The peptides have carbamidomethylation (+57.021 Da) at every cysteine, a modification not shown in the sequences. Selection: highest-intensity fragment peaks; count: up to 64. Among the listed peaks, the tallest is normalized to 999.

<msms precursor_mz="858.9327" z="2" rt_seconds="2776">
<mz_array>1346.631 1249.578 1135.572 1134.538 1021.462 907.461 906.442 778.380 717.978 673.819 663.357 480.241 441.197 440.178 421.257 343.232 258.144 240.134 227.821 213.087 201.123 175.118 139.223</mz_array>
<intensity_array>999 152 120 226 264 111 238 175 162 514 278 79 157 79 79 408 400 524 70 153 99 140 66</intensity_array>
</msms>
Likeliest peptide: LSGLPDLDQDNQFVR (99%)
Formula: C74H117N21O26; Calculated mass: 1715.8479 Da; Precursor error: +1.7 ppm; Explained intensity: 76%; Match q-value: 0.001; Species: Dictyostelium discoideum; Precursor neutral mass: 1715.851 Da; Residues whose order the peaks leave open: L1-S2, D6-L7, N11-Q12, F13-V14
Fragment assignments:
  175.118 y1
  421.257 y3
  663.357 y5
  778.380 y6
  906.442 y7
  1021.462 y8
  1249.578 y10
  1346.631 y11
  673.819 y11++
  201.123 b2
  258.144 b3
  240.134 b3-H2O
  213.087 internal PD
  441.197 internal PDLD

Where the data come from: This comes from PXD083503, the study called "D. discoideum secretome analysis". Sampled organism(s): Dictyostelium discoideum. Sample conditions: material: culture supernatant (secretome); treatment: starvation; time: 6 h; medium: phosphate buffer-sorbitol with 100 µM CaCl2. Protein digestion was performed with trypsin. Acquisition was done on Q Exactive.